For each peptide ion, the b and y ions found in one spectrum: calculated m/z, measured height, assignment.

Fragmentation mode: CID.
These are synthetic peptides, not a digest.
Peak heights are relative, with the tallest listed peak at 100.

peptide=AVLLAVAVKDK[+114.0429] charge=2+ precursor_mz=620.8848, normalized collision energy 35
261.16 13 y1
284.20 22 b3
376.18 21 y2
397.28 18 b4
468.32 48 b5
479.29 4 y8^2+
504.28 66 y3
535.83 18 y9^2+
567.39 52 b6
585.37 5 y10^2+
603.35 73 y4
638.42 54 b7
674.38 100 y5
737.49 39 b8
773.45 77 y6
844.49 57 y7
865.59 2 b9
957.57 18 y8
980.61 18 b10
1070.66 4 y9

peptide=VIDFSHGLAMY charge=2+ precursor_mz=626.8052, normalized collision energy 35
182.08 17 y1
213.16 11 b2
313.12 35 y2
328.19 8 b3
346.17 2 y6^2+
350.18 2 b6^2+
378.69 1 b7^2+
384.16 24 y3
389.68 2 y7^2+
435.23 3 b8^2+
463.22 12 y8^2+
470.75 12 b9^2+
475.26 2 b4
497.24 5 y4
520.73 7 y9^2+
536.27 84 b10^2+
554.26 5 y5
562.29 5 b5
691.32 4 y6
699.35 4 b6
756.37 4 b7
778.36 10 y7
869.45 72 b8
925.42 9 y8
940.49 84 b9
1040.45 45 y9
1071.53 100 b10

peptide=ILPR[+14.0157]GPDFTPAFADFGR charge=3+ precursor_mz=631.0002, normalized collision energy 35
227.18 3 b2
379.21 6 y3
440.72 100 y8^2+
491.24 6 y9^2+
494.24 8 y4
506.28 29 b9^2+
554.81 5 b10^2+
565.27 13 y5
590.33 21 b11^2+
622.29 4 y11^2+
663.86 13 b12^2+
699.33 7 y13^2+
712.34 18 y6
756.90 5 b14^2+
763.45 2 b7
783.38 6 y7
784.39 3 y14^2+
830.43 1 b15^2+
832.91 57 y15^2+
880.43 37 y8
889.45 1 y16^2+
910.51 4 b8
1011.56 28 b9

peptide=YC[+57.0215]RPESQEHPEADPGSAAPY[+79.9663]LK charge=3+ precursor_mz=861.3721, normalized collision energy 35
480.20 2 b3
503.23 1 y3
549.75 1 y10^2+
585.27 1 y11^2+
594.25 8 b9^2+
600.28 22 y4
642.77 1 b10^2+
671.32 5 y5
698.31 7 y13^2+
706.30 3 b5
707.30 9 b11^2+
742.35 6 y6
766.84 1 y14^2+
800.33 100 b13^2+
829.39 8 y7
831.36 1 y15^2+
848.85 1 b14^2+
877.37 1 b15^2+
886.41 3 y8
921.39 4 b7
938.91 2 y17^2+
956.40 2 b17^2+
983.46 42 y9
991.92 10 b18^2+
1050.43 8 b8
1051.96 5 y19^2+
1161.96 2 b20^2+
1169.52 3 y11
1187.49 19 b9
1218.50 2 b21^2+
1395.62 3 y13
1599.65 3 b13

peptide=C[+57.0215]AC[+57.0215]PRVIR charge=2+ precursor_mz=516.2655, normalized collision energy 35
175.12 45 y1
232.08 18 b2
272.19 3 y4^2+
288.20 7 y2
320.72 13 y5^2+
323.13 2 b5^2+
372.67 7 b6^2+
387.27 12 y3
392.11 61 b3
400.73 8 y6^2+
429.21 7 b7^2+
436.25 8 y7^2+
489.16 9 b4
543.37 2 y4
640.43 11 y5
645.26 10 b5
744.33 14 b6
800.46 4 y6
857.41 100 b7

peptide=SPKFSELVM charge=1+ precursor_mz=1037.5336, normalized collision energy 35
460.26 4 b4
547.29 2 b5
676.33 10 b6
725.35 1 y6
789.41 37 b7
853.45 20 y7
888.48 100 b8

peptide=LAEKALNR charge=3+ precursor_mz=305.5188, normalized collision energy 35
185.13 10 b2
289.16 3 y2
365.71 49 y6^2+
401.23 100 y7^2+
473.28 4 y4

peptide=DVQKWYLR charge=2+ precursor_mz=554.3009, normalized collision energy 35
175.12 5 y1
215.10 9 b2
288.20 6 y2
343.16 11 b3
383.22 4 y5^2+
447.25 14 y6^2+
451.27 32 y3
471.26 3 b4
496.79 47 y7^2+
637.35 100 y4
657.34 9 b5
765.44 55 y5
820.40 3 b6
893.50 19 y6
933.48 5 b7